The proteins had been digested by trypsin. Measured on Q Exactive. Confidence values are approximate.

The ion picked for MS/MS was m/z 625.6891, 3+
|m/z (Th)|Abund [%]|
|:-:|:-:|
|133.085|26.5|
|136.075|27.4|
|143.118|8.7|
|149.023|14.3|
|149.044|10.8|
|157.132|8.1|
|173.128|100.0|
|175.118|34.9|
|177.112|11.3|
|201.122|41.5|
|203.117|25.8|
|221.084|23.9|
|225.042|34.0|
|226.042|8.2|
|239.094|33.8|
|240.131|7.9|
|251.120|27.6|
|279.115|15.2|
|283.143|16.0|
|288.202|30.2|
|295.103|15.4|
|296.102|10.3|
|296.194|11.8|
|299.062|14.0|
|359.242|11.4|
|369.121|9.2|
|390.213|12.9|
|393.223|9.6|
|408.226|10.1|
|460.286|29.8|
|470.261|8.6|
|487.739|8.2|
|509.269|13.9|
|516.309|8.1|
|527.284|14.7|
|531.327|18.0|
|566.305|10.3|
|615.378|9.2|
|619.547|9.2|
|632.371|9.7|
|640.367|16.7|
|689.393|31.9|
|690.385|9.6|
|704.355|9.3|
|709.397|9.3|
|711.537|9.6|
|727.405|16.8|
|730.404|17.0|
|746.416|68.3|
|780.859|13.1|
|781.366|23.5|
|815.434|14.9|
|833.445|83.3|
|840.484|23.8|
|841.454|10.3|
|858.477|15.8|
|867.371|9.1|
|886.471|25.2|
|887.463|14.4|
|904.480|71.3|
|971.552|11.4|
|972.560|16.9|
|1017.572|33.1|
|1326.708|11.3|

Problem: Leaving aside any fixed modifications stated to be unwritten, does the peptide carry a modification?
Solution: None to report.

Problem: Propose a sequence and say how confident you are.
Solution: SLTSVGLSLLASGGTATALR
Confidence: 0.99
Alternatives: none in contention

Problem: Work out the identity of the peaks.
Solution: 173.128: a2, 175.118: y1, 201.122: b2, 288.202: y2, 359.242: y3, 408.226: y9-H2O++, 460.286: y4, 470.261: b5-H2O, 527.284: b6-H2O, 531.327: y5, 632.371: y6, 640.367: b7-H2O, 689.393: y7, 727.405: b8-H2O, 746.416: y8, 815.434: y9-H2O, 833.445: y9, 840.484: b9-H2O, 886.471: y10-H2O, 887.463: y10-NH3, 904.480: y10, 1017.572: y11, 1326.708: b15-H2O

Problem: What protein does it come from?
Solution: Bifunctional purine biosynthesis protein ATIC (ATIC, A0A8I3PLT1), residues 23 to 42.